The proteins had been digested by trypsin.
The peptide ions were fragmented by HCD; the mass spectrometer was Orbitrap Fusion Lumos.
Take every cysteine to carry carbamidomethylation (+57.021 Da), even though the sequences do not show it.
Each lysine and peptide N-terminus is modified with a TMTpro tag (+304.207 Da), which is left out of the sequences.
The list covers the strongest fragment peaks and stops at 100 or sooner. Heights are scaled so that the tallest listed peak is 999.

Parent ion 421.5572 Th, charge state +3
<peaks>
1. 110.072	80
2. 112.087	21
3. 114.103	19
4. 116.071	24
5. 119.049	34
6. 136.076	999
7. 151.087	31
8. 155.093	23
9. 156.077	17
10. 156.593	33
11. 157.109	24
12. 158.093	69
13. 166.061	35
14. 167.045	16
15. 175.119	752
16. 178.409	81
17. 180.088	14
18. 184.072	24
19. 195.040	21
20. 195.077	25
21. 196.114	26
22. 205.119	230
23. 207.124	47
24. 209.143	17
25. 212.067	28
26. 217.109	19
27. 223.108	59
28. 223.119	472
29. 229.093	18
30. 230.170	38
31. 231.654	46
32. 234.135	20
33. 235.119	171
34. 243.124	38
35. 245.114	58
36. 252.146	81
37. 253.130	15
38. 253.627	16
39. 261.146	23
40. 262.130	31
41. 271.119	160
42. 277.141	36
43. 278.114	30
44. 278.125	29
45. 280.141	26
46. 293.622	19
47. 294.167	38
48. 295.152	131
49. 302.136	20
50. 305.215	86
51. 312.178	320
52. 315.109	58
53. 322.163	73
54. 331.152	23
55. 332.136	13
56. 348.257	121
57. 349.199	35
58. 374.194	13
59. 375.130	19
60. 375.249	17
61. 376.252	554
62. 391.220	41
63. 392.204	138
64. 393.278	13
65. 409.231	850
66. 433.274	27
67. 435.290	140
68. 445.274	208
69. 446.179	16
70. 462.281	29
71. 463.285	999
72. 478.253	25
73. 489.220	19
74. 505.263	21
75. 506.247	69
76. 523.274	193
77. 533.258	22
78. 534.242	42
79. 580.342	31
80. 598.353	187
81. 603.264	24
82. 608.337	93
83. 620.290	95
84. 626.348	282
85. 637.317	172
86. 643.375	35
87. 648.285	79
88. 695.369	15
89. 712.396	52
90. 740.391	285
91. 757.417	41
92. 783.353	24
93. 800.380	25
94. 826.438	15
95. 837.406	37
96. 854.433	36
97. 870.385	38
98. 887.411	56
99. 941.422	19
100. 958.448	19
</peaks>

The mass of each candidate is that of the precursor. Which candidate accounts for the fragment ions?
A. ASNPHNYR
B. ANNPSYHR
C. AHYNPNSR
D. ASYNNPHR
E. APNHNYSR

The peptide is ASYNNPHR (D). The b and y ion matches total 6 for A, 5 for B, 3 for C, 14 for D and 3 for E.

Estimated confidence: 0.99
Annotation:
  110.072 imm H
  112.087 imm R-NH3
  136.076 imm Y
  156.593 y2++
  157.109 y1-H2O
  158.093 y1-NH3
  175.119 y1
  205.119 y3++
  207.124 internal-PH-CO
  229.093 internal-NN
  235.119 internal-PH
  253.627 y4-NH3++
  278.114 internal-YN
  294.167 y2-H2O
  295.152 y2-NH3
  305.215 tag ion
  312.178 y2
  348.257 a1
  376.252 b1
  391.220 y3-H2O
  392.204 y3-NH3
  409.231 y3
  435.290 a2
  445.274 b2-H2O
  463.285 b2
  505.263 y4-H2O
  506.247 y4-NH3
  523.274 y4
  598.353 a3
  608.337 b3-H2O
  620.290 y5-NH3
  626.348 b3
  637.317 y5
  712.396 a4
  740.391 b4
  783.353 y6-NH3
  800.380 y6
  826.438 a5
  837.406 b5-NH3
  854.433 b5
  870.385 y7-NH3
  887.411 y7